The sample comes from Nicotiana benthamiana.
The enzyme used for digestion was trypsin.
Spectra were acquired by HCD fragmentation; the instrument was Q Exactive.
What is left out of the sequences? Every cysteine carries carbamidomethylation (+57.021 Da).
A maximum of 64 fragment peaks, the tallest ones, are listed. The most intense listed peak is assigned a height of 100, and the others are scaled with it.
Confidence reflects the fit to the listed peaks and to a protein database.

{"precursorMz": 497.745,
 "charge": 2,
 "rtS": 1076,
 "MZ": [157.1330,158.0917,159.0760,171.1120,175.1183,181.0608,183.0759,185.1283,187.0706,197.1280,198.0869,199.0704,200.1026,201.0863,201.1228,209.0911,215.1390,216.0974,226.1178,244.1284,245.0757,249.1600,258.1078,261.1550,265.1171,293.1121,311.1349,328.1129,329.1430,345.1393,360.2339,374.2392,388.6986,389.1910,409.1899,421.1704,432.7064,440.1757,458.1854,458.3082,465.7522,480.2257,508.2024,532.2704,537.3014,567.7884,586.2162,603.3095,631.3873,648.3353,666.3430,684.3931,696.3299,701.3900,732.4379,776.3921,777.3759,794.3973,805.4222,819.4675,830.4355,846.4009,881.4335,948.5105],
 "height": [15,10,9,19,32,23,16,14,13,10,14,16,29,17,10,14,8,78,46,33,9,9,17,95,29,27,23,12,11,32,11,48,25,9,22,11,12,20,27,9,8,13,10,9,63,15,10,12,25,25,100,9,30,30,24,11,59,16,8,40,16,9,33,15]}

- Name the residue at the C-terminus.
  K, lysine.

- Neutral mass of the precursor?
  993.475 Da. Working: subtract the proton mass 1.00728 from the m/z, then multiply by 2.

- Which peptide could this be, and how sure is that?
  - [Acetyl]-ASQEYLNK (0.99)

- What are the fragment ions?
  666.34 -> y5, 261.16 -> y2, 216.10 -> internal SQ, 537.30 -> y4, 777.38 -> y6-NH3, 374.24 -> y3, 881.43 -> y7, 244.13 -> y2-NH3, 345.14 -> internal SQE, 265.12 -> internal EY-CO, 293.11 -> internal EY, 458.19 -> b4, 388.70 -> y6-H2O 2+, 648.34 -> y5-H2O, 311.13 -> b3-H2O, 440.18 -> b4-H2O, 258.11 -> internal QE, 201.09 -> b2, 794.40 -> y6, 183.08 -> b2-H2O, 198.09 -> internal SQ-H2O, 432.71 -> y7-NH3 2+, 421.17 -> internal QEY, 329.14 -> b3, 776.39 -> y6-H2O, 508.20 -> internal SQEY, 389.19 -> y6-NH3 2+
Likely interfering peptide: GILAADESTGTIGKR, charge 3, m/z 496.94; its peaks: 171.11 -> b2, 175.12 -> y1, 360.23 -> y3, 631.39 -> y6, 732.44 -> y7, 819.47 -> y8, 948.51 -> y9